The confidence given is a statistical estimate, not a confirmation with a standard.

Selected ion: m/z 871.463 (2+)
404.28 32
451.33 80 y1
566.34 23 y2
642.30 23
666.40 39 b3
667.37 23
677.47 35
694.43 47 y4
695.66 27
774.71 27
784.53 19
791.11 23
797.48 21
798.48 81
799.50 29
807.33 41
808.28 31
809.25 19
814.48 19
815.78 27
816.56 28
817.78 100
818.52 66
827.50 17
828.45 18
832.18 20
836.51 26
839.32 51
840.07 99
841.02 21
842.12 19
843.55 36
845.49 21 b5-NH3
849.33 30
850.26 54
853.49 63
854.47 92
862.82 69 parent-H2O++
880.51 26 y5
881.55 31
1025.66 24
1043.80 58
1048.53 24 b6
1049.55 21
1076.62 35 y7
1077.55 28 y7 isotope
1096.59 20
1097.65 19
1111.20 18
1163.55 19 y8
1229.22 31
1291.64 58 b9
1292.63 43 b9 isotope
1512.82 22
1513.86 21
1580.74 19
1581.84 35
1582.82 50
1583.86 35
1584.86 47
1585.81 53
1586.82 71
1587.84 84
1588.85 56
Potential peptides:
1. [TMTpro]-C[Carbamidomethyl]NSPVWGADK[TMTpro] - strong
Explained intensity: 21%
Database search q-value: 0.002
Protein: Core histone macro-H2A.1 (MACROH2A1, O75367)
Residues: 273-282
Protein's organism: Homo sapiens
Neutral mass: 1740.911 Da
Order taken from the database: C1-N2, P4-V5, G7-A8

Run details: Material from Homo sapiens was analysed. Sample conditions: material: retina (macular punch inferior to fovea); mixed in multiplex: post-mortem interval 12 h and 18 h, 7 donors; fraction: high pH fraction 26% acetonitrile. Protease used: trypsin. How were the spectra acquired? On Orbitrap Eclipse, using CID. The fragment scans are low resolution (about ±0.5 m/z).